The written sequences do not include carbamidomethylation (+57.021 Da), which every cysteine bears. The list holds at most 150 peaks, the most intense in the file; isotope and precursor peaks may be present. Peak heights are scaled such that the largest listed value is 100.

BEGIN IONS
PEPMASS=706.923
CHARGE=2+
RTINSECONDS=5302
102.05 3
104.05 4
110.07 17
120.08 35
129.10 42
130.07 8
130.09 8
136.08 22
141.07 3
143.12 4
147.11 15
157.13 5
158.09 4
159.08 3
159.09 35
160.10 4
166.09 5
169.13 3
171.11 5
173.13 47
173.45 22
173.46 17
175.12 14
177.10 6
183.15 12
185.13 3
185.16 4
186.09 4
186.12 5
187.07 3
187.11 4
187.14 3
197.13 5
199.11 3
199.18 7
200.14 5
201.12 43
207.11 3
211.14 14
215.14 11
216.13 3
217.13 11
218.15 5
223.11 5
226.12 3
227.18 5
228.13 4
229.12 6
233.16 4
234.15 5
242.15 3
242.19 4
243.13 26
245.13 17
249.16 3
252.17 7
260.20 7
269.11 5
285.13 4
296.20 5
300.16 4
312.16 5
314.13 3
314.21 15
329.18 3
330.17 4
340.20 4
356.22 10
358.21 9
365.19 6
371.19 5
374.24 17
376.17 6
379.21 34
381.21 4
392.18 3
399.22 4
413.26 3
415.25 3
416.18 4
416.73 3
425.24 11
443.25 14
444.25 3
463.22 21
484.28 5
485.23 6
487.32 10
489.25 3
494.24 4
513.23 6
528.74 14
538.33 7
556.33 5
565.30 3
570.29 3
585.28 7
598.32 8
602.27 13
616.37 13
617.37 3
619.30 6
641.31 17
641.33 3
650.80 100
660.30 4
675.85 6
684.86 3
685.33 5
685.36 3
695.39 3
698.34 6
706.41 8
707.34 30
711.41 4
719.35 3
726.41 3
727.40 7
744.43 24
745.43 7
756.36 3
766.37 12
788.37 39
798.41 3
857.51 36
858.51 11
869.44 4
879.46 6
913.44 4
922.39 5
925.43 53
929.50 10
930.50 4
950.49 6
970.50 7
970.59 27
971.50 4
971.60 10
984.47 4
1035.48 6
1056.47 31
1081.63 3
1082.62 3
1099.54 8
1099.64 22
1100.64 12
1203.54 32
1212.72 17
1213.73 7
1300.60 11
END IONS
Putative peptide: SILELLQEINIK
Confidence: 0.99
Modifications: none
Formula: C64H113N15O20
Calculated monoisotopic mass: 1411.8286 Da
Explained intensity: 32%
Backbone bonds with an ion: 10 of 11
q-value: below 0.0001
Precursor neutral mass: 1411.831 Da
Order taken from the database: S1-I2
Ions assigned: 173.13 [a2], 201.12 [b2], 129.10 [y1-H2O], 857.51 [y7], 970.59 [y8], 744.43 [y6], 1099.64 [y9], 374.24 [y3], 1212.72 [y10], 314.21 [b3], 147.11 [y1], 443.25 [b4], 616.37 [y5], 1100.64 [y9 iso1], 425.24 [b4-H2O], 858.51 [y7 iso1], 356.22 [internal ILE], 487.32 [y4], 971.60 [y8 iso1], 130.09 [y1-NH3], 727.40 [y6-NH3], 538.33 [b5-H2O], 745.43 [y6 iso1], 260.20 [y2], 1213.73 [y10 iso1], 485.23 [internal QEIN], 371.19 [internal LQE], 484.28 [internal ELLQ], 556.33 [b5], 296.20 [b3-H2O], 242.19 [y2-H2O], 415.25 [a4], 444.25 [b4 iso1], 617.37 [y5 iso1], 1081.63 [y9-H2O], 726.41 [y6-H2O], 102.05 [immonium E], 1082.62 [y9-H2O iso1]

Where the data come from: The study covers Sulfurospirillum multivorans and Sulfurospirillum cavolei NBRC 109482. Recorded for this sample: material: cells; extract: crude extract, short SDS gel cleanup. The protein sample was treated with trypsin for digestion. How were the spectra acquired? On Orbitrap Fusion, using HCD.